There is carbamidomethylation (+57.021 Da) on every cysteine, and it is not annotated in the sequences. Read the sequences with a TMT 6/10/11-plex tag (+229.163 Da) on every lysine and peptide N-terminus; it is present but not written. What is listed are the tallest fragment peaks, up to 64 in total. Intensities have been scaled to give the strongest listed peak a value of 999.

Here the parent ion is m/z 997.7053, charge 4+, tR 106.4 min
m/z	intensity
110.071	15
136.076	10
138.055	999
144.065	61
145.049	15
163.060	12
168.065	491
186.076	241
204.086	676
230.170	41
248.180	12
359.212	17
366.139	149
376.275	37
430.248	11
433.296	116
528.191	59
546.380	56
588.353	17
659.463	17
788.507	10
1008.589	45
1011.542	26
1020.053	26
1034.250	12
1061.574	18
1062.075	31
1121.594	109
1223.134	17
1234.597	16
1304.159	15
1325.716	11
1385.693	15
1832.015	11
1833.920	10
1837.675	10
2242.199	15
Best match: EAGN(+1946.69)ITTDGYEILGK as its M+2 isotope - probable
Modifications: an N-glycan of composition HexNAc4Hex7 on N4
Theoretical neutral mass: 3984.7861 Da
Intensity explained: 94%
Backbone bonds with an ion: 9 of 14
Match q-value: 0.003
Organism: Mus musculus
Precursor neutral mass: 3986.792 Da (M+2 peak)
Fragment ions:
imm. Y: 136.076
HexNAc fragment: 138.055
HexNAc fragment: 144.065
HexNAc-2H2O: 168.065
HexNAc-H2O: 186.076
HexNAc: 204.086
cleaved tag: 230.170
b1: 359.212
HexHexNAc: 366.139
y1: 376.275
b2: 430.248
y2: 433.296
Hex2HexNAc: 528.191
y3: 546.380
y4: 659.463
y5: 788.507
y7: 1008.589
Y0 2+: 1020.053
Y1 2+: 1121.594
Y2 2+: 1223.134
Y3 2+: 1304.159
y10: 1325.716
Y1: 2242.199

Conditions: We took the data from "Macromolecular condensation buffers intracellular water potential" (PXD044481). In terms of species, the sample is from Mus musculus. Conditions of this sample: material: primary lung fibroblasts; tmt channels: control, hypoosmotic, hyperosmotic, low temperature, high temperature (duplicates) mixed in one run. Peptides were produced with trypsin as the protease. Fragmentation was carried out by HCD, with Q Exactive as the instrument.